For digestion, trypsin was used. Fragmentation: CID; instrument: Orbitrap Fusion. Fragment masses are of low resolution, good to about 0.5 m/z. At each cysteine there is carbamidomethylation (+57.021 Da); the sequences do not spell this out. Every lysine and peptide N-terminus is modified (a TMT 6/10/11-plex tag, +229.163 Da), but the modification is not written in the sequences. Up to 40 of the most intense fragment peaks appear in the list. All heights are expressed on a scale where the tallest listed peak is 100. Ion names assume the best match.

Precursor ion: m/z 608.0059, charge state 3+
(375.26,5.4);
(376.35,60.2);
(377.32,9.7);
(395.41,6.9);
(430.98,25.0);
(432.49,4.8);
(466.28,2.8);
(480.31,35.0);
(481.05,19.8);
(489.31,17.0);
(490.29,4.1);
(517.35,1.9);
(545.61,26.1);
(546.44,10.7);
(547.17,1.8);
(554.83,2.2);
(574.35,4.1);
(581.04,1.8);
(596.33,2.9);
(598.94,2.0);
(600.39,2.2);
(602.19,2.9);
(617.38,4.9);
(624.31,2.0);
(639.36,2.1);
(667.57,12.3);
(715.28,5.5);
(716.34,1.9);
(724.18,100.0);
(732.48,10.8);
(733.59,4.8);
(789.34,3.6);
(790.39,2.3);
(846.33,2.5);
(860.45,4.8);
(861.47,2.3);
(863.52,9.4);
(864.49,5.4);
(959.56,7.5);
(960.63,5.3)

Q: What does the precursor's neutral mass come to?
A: Take the m/z, subtract 1.00728, multiply what remains by 3, and you get 1820.996 Da.

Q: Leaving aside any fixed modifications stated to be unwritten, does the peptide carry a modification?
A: Yes, it carries oxidation on M5.

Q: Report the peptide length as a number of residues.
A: 12 residues long.

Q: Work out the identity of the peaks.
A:
- 376.35: y1
- 377.32: y1 isotope
- 430.98: b6++
- 480.31: b7++
- 489.31: y2
- 490.29: y2 isotope
- 600.39: y3-NH3
- 617.38: y3
- 639.36: y9++
- 667.57: b10++
- 724.18: b11++
- 732.48: y4
- 733.59: y4 isotope
- 789.34: b5
- 790.39: b5 isotope
- 860.45: b6
- 861.47: b6 isotope
- 863.52: y5
- 864.49: y5 isotope
- 959.56: b7
- 960.63: b7 isotope

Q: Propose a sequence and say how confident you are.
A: APFPM(+15.99)AVMDQLK (prob. 99%)

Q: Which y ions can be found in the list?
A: y1, y2, y3, y4, y5 and y9.